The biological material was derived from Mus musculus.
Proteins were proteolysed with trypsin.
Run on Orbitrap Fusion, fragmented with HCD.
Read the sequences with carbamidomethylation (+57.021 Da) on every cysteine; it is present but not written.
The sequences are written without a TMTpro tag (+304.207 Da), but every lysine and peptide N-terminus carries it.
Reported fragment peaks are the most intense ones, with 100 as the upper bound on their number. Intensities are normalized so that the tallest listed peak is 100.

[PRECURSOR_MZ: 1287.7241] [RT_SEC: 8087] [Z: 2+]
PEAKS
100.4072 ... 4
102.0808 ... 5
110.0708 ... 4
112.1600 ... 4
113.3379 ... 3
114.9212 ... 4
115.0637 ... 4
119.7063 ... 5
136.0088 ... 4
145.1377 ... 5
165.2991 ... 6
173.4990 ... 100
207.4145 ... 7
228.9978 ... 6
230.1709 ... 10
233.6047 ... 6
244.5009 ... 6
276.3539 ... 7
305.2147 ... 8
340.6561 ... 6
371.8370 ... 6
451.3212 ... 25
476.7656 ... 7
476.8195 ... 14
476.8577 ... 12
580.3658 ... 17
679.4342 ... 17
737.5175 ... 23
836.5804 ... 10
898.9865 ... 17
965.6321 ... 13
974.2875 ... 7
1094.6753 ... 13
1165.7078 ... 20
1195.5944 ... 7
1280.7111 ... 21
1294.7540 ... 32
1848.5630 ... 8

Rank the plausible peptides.
1) KVEEAEPEEFVVEK, almost certain

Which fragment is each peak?
whole tag (305.2147); y1 (451.3212); y2 (580.3658); y3 (679.4342); b1 (737.5175); b2 (836.5804); b10++ (898.9865); b3 (965.6321); b4 (1094.6753); b5 (1165.7078); y8 (1280.7111); b6 (1294.7540)